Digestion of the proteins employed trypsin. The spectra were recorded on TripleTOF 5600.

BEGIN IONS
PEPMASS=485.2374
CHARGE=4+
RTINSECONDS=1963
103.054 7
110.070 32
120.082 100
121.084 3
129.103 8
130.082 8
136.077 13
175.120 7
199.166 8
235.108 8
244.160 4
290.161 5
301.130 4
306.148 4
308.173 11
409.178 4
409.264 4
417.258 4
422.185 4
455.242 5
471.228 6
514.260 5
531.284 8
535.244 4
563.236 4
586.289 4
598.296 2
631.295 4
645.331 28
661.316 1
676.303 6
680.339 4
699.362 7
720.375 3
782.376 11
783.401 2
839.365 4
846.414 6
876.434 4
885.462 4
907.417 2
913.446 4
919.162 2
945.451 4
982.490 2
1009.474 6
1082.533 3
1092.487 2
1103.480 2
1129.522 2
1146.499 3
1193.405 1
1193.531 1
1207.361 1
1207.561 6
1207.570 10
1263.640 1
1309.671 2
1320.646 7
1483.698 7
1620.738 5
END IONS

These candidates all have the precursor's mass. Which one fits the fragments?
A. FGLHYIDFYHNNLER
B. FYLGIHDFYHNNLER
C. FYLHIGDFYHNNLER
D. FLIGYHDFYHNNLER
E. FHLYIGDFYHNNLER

(A)
Count of matched b and y ions: 11 for A, 7 for B, 7 for C, 7 for D and 7 for E.

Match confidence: almost certain
Interpreted peaks: 110.070 is imm H, 120.082 is imm F, 121.084 is imm F iso1, 136.077 is imm Y, 175.120 is y(1), 301.130 is internal HY, 308.173 is internal GLH, 455.242 is b(4), 514.260 is y(4)-NH3, 531.284 is y(4), 645.331 is y(5), 782.376 is y(6), 846.414 is b(7), 945.451 is y(7), 1207.561 is y(9), 1320.646 is y(10), 1483.698 is y(11), 1620.738 is y(12)